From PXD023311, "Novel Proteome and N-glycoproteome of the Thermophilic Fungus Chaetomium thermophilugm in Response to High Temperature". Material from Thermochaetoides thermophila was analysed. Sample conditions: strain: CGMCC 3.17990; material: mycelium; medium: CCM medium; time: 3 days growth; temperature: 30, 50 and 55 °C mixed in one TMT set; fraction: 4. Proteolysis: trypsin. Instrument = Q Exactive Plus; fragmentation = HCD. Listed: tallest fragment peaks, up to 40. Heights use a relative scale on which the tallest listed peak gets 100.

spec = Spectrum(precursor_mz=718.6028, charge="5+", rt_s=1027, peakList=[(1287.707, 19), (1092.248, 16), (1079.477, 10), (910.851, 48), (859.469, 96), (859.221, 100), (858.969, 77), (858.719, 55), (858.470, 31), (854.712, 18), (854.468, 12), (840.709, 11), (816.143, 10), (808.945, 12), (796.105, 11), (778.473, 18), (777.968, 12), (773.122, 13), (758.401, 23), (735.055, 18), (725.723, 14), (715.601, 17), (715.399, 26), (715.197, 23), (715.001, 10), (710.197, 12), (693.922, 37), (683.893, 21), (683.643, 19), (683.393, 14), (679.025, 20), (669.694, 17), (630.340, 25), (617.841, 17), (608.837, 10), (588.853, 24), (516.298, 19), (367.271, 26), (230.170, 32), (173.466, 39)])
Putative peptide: unknown
Neutral mass: 3587.978 Da